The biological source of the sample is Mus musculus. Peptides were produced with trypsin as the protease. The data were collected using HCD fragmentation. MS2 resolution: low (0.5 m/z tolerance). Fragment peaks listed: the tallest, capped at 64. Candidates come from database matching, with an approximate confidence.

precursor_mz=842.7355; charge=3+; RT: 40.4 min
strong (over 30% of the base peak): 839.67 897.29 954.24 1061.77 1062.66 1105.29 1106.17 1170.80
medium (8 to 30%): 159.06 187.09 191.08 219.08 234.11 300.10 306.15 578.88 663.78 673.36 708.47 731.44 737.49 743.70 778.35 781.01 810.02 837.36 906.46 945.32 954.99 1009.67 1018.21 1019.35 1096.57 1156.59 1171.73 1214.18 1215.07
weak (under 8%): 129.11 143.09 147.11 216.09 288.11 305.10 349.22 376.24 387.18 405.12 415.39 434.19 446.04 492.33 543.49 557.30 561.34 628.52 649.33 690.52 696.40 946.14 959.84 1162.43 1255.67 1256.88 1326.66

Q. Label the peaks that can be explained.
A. 129.11 (y1-H2O) | 147.11 (y1) | 159.06 (a2) | 187.09 (b2) | 216.09 (y2-H2O) | 234.11 (y2) | 288.11 (y3-NH3) | 300.10 (b3-H2O) | 305.10 (y3) | 376.24 (y4) | 387.18 (b4-H2O) | 405.12 (b4) | 492.33 (b5) | 578.88 (y11(2+)) | 628.52 (y12(2+)) | 649.33 (y7) | 663.78 (y13(2+)) | 737.49 (y14(2+)) | 778.35 (y8) | 781.01 (y22(3+)) | 810.02 (y23(3+)) | 839.67 (y16(2+)) | 897.29 (y17(2+)) | 906.46 (y9) | 954.24 (y18(2+)) | 1018.21 (y19(2+)) | 1061.77 (y20(2+)) | 1105.29 (y21(2+)) | 1156.59 (y11) | 1170.80 (y22(2+)) | 1214.18 (y23(2+)) | 1255.67 (y12) | 1326.66 (y13)

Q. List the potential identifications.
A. {"VSMSSQNDGFFAVHLKEGSEAASK": "very strong, 99%"}

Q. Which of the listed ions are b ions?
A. b2, b4 and b5.

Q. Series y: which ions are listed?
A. y1, y2, y3, y4, y7, y8, y9, y11, y12, y13, y14, y16, y17, y18, y19, y20, y21, y22 and y23.

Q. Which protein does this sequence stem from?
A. Unconventional myosin-Ib (Myo1b, P46735), residues 1008 to 1031.

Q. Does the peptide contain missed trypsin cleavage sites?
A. Uncut after K16; total 1.